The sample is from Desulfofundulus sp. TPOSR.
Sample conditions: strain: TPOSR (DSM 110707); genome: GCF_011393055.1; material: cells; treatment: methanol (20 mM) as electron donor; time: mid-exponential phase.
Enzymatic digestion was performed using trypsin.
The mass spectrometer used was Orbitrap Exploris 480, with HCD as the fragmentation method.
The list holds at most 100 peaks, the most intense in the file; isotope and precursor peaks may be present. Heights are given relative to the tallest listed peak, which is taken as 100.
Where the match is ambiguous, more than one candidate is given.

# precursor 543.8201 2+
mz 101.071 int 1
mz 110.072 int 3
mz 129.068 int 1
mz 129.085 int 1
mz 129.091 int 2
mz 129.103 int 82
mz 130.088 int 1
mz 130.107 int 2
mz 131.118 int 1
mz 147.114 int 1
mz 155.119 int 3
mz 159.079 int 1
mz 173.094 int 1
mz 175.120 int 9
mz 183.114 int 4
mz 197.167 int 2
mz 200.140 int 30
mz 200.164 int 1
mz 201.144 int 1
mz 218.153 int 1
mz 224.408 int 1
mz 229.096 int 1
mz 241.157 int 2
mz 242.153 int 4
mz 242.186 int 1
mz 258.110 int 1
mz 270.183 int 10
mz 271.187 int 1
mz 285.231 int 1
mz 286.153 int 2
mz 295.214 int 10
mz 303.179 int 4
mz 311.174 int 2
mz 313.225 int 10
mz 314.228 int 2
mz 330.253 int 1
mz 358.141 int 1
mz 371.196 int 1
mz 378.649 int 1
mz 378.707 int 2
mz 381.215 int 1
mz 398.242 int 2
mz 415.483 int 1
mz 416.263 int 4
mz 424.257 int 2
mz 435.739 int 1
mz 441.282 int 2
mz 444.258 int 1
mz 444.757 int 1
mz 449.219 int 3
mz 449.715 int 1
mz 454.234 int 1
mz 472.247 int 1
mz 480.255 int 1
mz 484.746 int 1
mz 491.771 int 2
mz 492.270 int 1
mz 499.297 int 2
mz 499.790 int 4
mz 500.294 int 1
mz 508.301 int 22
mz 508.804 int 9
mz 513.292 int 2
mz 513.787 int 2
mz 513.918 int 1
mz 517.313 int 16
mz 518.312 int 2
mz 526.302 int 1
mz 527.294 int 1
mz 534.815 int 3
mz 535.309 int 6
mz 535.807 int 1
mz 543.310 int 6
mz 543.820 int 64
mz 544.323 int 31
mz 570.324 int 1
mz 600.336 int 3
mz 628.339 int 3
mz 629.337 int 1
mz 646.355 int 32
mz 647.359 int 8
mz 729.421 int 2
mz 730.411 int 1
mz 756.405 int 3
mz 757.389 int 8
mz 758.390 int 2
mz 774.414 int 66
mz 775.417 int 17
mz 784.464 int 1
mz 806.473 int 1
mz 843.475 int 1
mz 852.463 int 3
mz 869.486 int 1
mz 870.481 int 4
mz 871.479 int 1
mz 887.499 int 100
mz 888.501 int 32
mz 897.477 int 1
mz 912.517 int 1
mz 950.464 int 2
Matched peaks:
101.07	Q immonium
175.12	y1+
183.11	b2-NH3+
200.14	b2+
201.14	b2+ iso1
242.15	int LQ
242.19	int KL
258.11	int QE
285.23	a3+
286.15	y2-NH3+
295.21	b3-H2O+
303.18	y2+
313.23	b3+
314.23	b3+ iso1
371.20	int LQE
378.71	y6-H2O++
416.26	y3+
424.26	b4-NH3+
435.74	y7-NH3++
441.28	b4+
444.26	y7++
444.76	y7++ iso1
499.30	y4-H2O+
499.79	y8-NH3++
500.29	y8-NH3++ iso1
508.30	y8++
508.80	y8++ iso1
517.31	y4+
518.31	y4+ iso1
534.82	prec-H2O++
535.31	prec-NH3++
535.81	prec-NH3++ iso1
543.82	prec++
544.32	prec++ iso1
570.32	b5+
628.34	y5-H2O+
629.34	y5-H2O+ iso1
646.36	y5+
647.36	y5+ iso1
756.41	y6-H2O+
757.39	y6-NH3+
758.39	y6-NH3+ iso1
774.41	y6+
775.42	y6+ iso1
784.46	b7+
869.49	y7-H2O+
887.50	y7+
888.50	y7+ iso1
912.52	b8+
Match: AKLQETIQR
Assignment confidence: 99%
Modified residues: none
Elemental formula: C46H83N15O15
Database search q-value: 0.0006
Protein: Stage IV sporulation protein A (SAMN02745219_02031, A0A1M6HIP2)
Protein positions: 470-478
Residues whose order the peaks leave open: none